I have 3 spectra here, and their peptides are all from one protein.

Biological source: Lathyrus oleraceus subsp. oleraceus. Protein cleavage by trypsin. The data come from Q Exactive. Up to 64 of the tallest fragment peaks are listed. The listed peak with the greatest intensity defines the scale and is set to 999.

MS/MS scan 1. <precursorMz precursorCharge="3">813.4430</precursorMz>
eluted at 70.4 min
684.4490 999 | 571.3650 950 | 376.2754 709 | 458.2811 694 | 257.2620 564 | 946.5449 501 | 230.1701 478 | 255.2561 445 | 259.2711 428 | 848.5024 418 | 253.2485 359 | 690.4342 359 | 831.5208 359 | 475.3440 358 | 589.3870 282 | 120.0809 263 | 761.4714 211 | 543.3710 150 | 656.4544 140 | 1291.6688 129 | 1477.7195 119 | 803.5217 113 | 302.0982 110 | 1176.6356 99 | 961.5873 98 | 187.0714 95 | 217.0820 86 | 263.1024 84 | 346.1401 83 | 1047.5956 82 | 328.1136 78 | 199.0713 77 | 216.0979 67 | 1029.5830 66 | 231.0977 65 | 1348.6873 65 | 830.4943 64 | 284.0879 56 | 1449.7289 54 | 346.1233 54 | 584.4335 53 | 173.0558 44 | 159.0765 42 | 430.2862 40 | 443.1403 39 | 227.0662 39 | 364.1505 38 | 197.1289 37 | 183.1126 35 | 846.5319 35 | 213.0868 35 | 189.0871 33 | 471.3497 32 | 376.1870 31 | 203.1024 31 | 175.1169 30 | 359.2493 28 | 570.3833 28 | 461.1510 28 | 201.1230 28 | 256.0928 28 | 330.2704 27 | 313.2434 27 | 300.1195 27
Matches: {"(+229.16)-K(+100.02)ILFDTEDGEISATNVK(+229.16)": "probable"}
Fragment annotation: 684.4490 b3; 571.3650 b2; 376.2754 y1; 458.2811 b1; 946.5449 b5; 230.1701 whole tag; 848.5024 y6; 690.4342 y4; 831.5208 b4; 475.3440 y2; 589.3870 y3; 120.0809 immonium F; 761.4714 y5; 543.3710 a2; 656.4544 a3; 1291.6688 b8; 1477.7195 b10; 803.5217 a4; 302.0982 int. EDG; 1176.6356 b7; 961.5873 y7; 187.0714 int. GE; 217.0820 int. DT; 263.1024 int. FD; 346.1401 int. FDT-H2O; 1047.5956 b6; 328.1136 int. DTE-H2O; 199.0713 int. DT-H2O; 216.0979 int. TN; 1029.5830 b6-H2O; 231.0977 int. TE; 1348.6873 b9; 830.4943 y6-H2O; 284.0879 int. EDG-H2O; 1449.7289 a10; 346.1233 int. DTE; 173.0558 int. DG; 159.0765 int. SA; 430.2862 a1; 364.1505 int. FDT; 183.1126 int. IS-H2O; 213.0868 int. TE-H2O; 189.0871 int. DT-CO; 376.1870 int. LFD; 203.1024 int. TE-CO; 359.2493 y1-NH3; 461.1510 int. DTED; 201.1230 int. IS

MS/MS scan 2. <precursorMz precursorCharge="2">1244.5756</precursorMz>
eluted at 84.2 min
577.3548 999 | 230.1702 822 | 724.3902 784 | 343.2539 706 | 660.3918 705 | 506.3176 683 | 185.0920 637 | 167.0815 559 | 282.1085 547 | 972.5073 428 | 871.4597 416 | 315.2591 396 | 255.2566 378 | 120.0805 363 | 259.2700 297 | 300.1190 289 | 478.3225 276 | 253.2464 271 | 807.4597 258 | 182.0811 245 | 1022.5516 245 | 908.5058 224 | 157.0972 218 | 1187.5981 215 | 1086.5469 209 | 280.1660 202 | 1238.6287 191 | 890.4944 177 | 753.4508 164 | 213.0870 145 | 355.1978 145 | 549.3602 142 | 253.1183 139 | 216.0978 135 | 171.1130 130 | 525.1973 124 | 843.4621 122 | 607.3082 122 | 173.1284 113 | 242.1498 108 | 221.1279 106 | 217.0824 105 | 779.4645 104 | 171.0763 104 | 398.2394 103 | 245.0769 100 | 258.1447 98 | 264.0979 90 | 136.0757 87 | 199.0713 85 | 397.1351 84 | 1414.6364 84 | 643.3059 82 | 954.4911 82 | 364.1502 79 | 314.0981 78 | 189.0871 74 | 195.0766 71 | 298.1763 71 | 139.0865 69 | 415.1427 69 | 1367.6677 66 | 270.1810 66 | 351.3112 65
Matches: {"(+229.16)-IYAM(+15.99)FTNTDESTFDPSIGAY": "confident"}
Fragment annotation: 577.3548 b3; 230.1702 whole tag; 724.3902 b4; 343.2539 b1; 660.3918 b4-CH4SO; 506.3176 b2; 185.0920 int. PS; 167.0815 int. PS-H2O; 282.1085 int. DPS-H2O; 972.5073 b6; 871.4597 b5; 315.2591 a1; 120.0805 immonium F; 300.1190 int. DPS; 478.3225 a2; 807.4597 b5-CH4SO; 182.0811 y1; 1022.5516 b7-CH4SO; 908.5058 b6-CH4SO; 157.0972 int. PS-CO; 1187.5981 b8; 1086.5469 b7; 280.1660 int. PSI-H2O; 1238.6287 b9-CH4SO; 213.0870 int. DP; 355.1978 int. PSIG; 549.3602 a3; 253.1183 y2; 216.0978 int. TN; 171.1130 int. IG; 843.4621 a5; 607.3082 y6; 242.1498 int. IGA; 217.0824 int. TD; 171.0763 int. ST-H2O; 245.0769 int. DE; 258.1447 int. SIG; 136.0757 immonium Y; 199.0713 int. TD-H2O; 1414.6364 b10-NH3; 954.4911 b6-H2O; 364.1502 int. TFD; 189.0871 int. ST; 298.1763 int. PSI; 1367.6677 b10-CH4SO

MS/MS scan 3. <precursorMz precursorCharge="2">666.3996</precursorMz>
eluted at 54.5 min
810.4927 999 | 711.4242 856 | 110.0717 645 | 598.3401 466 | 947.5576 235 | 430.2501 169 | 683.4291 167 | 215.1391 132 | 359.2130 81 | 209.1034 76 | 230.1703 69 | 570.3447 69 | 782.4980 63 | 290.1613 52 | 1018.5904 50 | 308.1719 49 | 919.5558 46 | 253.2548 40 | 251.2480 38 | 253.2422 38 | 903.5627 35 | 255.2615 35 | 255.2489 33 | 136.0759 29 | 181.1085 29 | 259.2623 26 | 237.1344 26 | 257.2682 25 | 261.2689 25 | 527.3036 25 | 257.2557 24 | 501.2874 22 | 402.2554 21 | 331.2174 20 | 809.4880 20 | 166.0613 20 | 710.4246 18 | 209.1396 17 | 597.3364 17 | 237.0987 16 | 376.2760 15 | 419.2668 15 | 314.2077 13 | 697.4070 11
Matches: {"(+229.16)-EAPAIVHAVPV": "confident"}
Fragment annotation: 810.4927 b6; 711.4242 b5; 110.0717 immonium H; 598.3401 b4; 947.5576 b7; 430.2501 b2; 683.4291 a5; 215.1391 y2; 359.2130 b1; 209.1034 int. HA; 230.1703 whole tag; 570.3447 a4; 782.4980 a6; 1018.5904 b8; 308.1719 int. VHA; 919.5558 a7; 181.1085 int. HA-CO; 237.1344 int. VH; 527.3036 b3; 402.2554 a2; 331.2174 a1; 209.1396 int. VH-CO; 314.2077 y3

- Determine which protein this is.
  Cupin type-1 domain-containing protein (KIW84_024656, A0A9D5BCZ9, Pisum sativum).

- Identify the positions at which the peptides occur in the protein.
  KILFDTEDGEISATNVK (53-69), IYAMFTNTDESTFDPSIGAY (152-171), EAPAIVHAVPV (205-215).

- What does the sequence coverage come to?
  The coverage comes to 48 of 822 residues, or 6%.